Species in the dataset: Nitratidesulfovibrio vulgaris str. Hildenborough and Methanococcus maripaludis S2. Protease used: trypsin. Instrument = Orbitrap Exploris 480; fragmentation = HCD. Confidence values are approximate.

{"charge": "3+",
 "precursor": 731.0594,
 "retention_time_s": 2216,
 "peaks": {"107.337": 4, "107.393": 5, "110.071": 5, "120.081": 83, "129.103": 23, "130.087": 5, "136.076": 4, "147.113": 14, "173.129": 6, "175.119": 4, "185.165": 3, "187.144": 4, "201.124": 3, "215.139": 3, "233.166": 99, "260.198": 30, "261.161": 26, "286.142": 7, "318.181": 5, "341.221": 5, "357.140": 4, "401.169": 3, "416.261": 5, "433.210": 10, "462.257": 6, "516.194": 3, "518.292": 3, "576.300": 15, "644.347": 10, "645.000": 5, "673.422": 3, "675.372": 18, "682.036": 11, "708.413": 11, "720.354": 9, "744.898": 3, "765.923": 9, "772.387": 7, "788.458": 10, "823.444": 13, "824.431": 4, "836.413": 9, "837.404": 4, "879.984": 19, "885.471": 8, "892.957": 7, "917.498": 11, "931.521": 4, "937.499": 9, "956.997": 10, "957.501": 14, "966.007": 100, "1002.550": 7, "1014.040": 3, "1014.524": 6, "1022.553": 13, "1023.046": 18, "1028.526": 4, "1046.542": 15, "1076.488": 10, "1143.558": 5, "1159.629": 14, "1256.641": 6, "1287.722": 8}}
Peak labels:
F immonium 120.081
y1-H2O+ 129.103
y1-NH3+ 130.087
y1+ 147.113
a2+ 233.166
y2+ 260.198
b2+ 261.161
int LGD 286.142
b3+ 318.181
int GDID 401.169
b4+ 433.210
y4+ 462.257
y5+ 576.300
y6+ 675.372
y18+++ 682.036
y12++ 708.413
y13++ 765.923
y7+ 788.458
y14++ 823.444
y15++ 879.984
y8+ 917.498
y16++ 937.499
y17-H2O++ 956.997
y17-NH3++ 957.501
y17++ 966.007
b9-H2O+ 1014.524
y18++ 1022.553
y18++ 13C 1023.046
y9-H2O+ 1028.526
y9+ 1046.542
y10+ 1159.629
y11+ 1287.722
First choice: FLGDIDDKKLEEIVNSDLK, probability 0.99
Mods: none; Calculated monoisotopic mass: 2190.1420 Da; Precursor mass error: +6.6 ppm; Share of listed intensity explained: 79%; Bond coverage: 17 of 18; Protein match: RNA 2',3'-cyclic phosphodiesterase (LigT, Q6LZL3); Protein positions: 43-61; Species: Methanococcus maripaludis; Precursor neutral mass: 2190.156 Da